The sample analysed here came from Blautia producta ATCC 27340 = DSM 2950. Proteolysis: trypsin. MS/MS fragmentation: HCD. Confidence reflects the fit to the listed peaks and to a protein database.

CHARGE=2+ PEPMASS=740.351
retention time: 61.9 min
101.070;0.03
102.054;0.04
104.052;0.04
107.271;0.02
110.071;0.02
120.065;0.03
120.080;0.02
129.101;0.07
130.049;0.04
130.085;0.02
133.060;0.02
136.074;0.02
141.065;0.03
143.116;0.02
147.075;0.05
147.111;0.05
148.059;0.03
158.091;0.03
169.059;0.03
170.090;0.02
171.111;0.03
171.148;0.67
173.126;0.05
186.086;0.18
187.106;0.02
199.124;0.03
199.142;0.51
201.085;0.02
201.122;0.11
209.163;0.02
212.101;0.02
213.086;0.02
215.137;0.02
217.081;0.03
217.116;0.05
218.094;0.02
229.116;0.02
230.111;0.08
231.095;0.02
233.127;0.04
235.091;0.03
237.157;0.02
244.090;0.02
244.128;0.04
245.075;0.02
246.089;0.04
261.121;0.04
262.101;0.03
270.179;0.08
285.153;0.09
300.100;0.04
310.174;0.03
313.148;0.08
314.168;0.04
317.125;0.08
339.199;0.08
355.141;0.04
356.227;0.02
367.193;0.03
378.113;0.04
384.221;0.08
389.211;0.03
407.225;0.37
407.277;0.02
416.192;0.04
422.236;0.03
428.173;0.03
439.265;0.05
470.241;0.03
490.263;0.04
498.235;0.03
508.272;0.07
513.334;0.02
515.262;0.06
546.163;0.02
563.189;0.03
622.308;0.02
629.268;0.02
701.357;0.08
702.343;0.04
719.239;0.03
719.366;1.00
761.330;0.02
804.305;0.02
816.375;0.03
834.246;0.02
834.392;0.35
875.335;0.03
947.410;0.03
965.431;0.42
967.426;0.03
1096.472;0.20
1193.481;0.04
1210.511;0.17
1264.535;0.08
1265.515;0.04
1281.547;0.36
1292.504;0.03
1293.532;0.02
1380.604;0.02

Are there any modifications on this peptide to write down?
None.

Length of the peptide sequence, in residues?
13 residues.

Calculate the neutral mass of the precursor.
Mass (neutral) 1478.687 Da, computed as (m/z − 1.00728) × 2.

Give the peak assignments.
104.052 -> immonium M | 129.101 -> y1-H2O | 130.085 -> y1-NH3 | 136.074 -> immonium Y | 143.116 -> int. VA-CO | 147.111 -> y1 | 158.091 -> int. AN-CO | 171.111 -> int. VA | 171.148 -> a2 | 186.086 -> int. AN | 199.142 -> b2 | 212.101 -> int. PN | 213.086 -> int. DP | 218.094 -> int. NM-CO | 233.127 -> int. PY-CO | 246.089 -> int. NM | 261.121 -> int. PY | 270.179 -> b3 | 285.153 -> int. VAN | 310.174 -> y2 | 313.148 -> int. PNT | 317.125 -> int. ANM | 356.227 -> a4 | 367.193 -> b4-NH3 | 378.113 -> int. MMD | 384.221 -> b4 | 407.225 -> y3 | 416.192 -> int. VANM | 428.173 -> int. DPNT | 490.263 -> y4-H2O | 498.235 -> b5-NH3 | 508.272 -> y4 | 515.262 -> b5 | 622.308 -> y5 | 629.268 -> b6-NH3 | 701.357 -> y6-H2O | 702.343 -> y6-NH3 | 719.366 -> y6 | 761.330 -> b7 | 816.375 -> y7-H2O | 834.392 -> y7 | 965.431 -> y8 | 1096.472 -> y9 | 1193.481 -> y10-NH3 | 1210.511 -> y10 | 1281.547 -> y11 | 1380.604 -> y12

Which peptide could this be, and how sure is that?
1. VVANMMDPNTPYK (99%)

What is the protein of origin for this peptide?
Replication terminator protein (GXM18_17720, A0ABX6JAL7), residues 26 to 38.

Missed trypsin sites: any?
None were missed.

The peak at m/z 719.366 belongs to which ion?
The identity of the m/z 719.366 peak is y6: the last 6 residues (PNTPYK), charge 1+.